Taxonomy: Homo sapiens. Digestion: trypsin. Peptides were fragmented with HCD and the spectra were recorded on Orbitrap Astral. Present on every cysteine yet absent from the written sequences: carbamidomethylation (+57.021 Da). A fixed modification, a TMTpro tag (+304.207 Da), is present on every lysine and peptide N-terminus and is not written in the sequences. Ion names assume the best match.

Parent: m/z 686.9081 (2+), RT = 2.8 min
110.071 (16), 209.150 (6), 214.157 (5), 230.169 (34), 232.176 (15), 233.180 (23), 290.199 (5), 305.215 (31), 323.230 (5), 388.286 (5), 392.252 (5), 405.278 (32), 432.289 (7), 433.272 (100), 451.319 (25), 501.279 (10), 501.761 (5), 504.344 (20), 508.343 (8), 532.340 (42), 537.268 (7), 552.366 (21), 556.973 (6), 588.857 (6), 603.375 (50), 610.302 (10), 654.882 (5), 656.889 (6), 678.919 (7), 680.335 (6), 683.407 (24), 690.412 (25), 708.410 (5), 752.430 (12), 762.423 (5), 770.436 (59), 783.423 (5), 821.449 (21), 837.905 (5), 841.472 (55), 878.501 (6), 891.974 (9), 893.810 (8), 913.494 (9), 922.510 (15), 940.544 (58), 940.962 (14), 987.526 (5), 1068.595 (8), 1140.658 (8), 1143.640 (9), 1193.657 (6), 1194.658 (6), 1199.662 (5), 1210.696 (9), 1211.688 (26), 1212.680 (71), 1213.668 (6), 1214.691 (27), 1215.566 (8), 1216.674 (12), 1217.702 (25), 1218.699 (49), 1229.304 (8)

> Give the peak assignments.
451.319,y1
552.366,y2
683.407,y3
770.436,y4
841.472,y5
940.544,y6
433.272,b1
532.340,b2
603.375,b3
690.412,b4
821.449,b5
752.430,y4-18
405.278,a1
504.344,a2
305.215,intact tag

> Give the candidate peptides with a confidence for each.
QVASMTK (prob. 99%)

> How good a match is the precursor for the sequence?
Calc. m/z 686.9093, error -1.8 ppm.